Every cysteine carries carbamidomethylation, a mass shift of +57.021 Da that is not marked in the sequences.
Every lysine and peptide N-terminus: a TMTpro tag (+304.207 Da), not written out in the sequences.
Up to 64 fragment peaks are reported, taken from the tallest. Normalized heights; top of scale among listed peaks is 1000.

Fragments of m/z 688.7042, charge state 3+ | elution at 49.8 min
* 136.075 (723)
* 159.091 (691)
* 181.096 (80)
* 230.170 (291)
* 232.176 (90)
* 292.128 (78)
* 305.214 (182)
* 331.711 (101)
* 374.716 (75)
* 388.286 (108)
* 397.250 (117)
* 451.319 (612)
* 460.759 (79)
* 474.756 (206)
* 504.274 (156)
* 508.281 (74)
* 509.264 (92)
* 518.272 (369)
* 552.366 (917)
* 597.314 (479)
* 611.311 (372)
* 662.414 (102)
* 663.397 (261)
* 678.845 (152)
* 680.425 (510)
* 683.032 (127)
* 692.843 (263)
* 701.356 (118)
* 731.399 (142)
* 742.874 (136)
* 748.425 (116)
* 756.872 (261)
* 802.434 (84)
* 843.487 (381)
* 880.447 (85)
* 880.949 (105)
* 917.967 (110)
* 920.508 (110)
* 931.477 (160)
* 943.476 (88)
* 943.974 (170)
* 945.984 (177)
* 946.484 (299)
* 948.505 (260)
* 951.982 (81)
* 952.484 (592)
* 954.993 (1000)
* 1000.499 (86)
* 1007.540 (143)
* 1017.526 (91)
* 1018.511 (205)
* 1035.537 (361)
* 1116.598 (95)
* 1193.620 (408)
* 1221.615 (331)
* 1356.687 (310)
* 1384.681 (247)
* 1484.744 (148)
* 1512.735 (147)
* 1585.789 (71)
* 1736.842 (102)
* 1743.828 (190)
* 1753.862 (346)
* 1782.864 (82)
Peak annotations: {"451.319": "y1", "552.366": "y2", "680.425": "y3", "843.487": "y4", "1116.598": "y6", "748.425": "b4", "374.716": "b4++", "948.505": "b6", "474.756": "b6++", "1035.537": "b7", "518.272": "b7++", "1221.615": "b8", "611.311": "b8++", "1384.681": "b9", "692.843": "b9++", "1512.735": "b10", "756.872": "b10++", "662.414": "y3-H2O", "663.397": "y3-NH3", "331.711": "y3-H2O++", "731.399": "b4-NH3", "802.434": "b5-NH3", "931.477": "b6-NH3", "1017.526": "b7-H2O", "1018.511": "b7-NH3", "509.264": "b7-H2O++", "920.508": "a6", "1007.540": "a7", "1193.620": "a8", "1356.687": "a9", "1484.744": "a10", "683.032": "p-NH3+++", "292.128": "int YQ", "136.075": "immonium Y", "159.091": "immonium W", "305.214": "tag ion"}
Proposed sequence: SRAEAESWYQTK
Posterior probability: 0.99
Alternative assignments: -
Modifications: only the fixed ones; Calculated monoisotopic mass: 2063.0933 Da; Error: -1.2 ppm; Bonds covered: 7 of 11; Neutral mass: 2063.091 Da; Residues the ladder does not order: S1-E4, A5-E6

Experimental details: The sample analysed here came from Homo sapiens. The sample was digested using trypsin. Setup: Orbitrap Exploris 480, HCD.